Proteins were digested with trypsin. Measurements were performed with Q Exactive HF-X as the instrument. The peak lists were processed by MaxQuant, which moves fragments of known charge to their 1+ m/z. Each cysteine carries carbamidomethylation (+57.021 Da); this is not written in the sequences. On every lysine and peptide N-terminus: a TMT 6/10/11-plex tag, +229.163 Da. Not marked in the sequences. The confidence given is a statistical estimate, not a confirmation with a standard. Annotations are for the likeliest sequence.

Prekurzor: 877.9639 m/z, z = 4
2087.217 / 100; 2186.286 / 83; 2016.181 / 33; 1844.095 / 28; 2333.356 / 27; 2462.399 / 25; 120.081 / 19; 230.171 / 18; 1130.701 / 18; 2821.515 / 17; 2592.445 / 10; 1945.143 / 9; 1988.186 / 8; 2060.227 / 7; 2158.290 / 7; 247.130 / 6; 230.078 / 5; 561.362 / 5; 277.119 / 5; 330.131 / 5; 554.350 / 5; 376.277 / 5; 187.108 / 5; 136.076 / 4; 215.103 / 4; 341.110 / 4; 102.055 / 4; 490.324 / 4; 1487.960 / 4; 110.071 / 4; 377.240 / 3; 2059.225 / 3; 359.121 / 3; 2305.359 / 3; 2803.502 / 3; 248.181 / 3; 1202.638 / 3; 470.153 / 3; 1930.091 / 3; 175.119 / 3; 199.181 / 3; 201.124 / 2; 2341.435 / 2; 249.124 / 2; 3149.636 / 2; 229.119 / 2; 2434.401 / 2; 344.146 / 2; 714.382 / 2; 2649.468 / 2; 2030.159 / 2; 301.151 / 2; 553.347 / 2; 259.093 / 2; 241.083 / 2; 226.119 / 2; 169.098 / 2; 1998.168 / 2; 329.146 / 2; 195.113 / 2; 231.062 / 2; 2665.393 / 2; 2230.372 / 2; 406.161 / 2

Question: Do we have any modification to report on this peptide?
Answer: No, none to report.

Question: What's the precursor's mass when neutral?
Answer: The neutral mass is 3507.826 Da, from (m/z − 1.00728) × 4.

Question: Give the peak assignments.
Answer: 247.130: y2, 377.240: b1, 490.324: b2, 561.362: b3, 1130.701: b6, 1487.960: b7, 1844.095: b11, 1945.143: b12, 2016.181: b13, 2087.217: b14, 2186.286: b15, 2333.356: b16, 2462.399: b17, 3149.636: b24, 229.119: y2-H2O, 1998.168: b13-H2O, 2803.502: b21-NH3, 1988.186: a13, 2059.225: a14, 2158.290: a15, 2305.359: a16, 2434.401: a17, 169.098: internal AP, 187.108: internal DV-CO, 215.103: internal DV, 230.078: internal GGD, 231.062: internal DD, 241.083: internal EE-H2O, 249.124: internal FE-CO, 259.093: internal EE, 277.119: internal FE, 329.146: internal GGDV, 330.131: internal DVD, 344.146: internal DDL, 359.121: internal EGGD, 406.161: internal FEE, 102.055: imm(E), 120.081: imm(F), 230.171: intact tag, 2060.227: a14 isotope

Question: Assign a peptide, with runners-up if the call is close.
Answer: FLAPKDKPSGDTAAVFEEGGDVDDLLD [99%]

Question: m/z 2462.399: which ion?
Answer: The ion observed at m/z 2462.399 is b17. It represents the first 17 residues (FLAPKDKPSGDTAAVFE), charge 1+.

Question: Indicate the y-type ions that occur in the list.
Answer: y2.

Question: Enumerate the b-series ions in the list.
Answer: b1, b2, b3, b6, b7, b11, b12, b13, b14, b15, b16, b17 and b24.

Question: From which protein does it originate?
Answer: X-ray repair cross-complementing protein 5 (XRCC5, P13010), residues 704 to 730.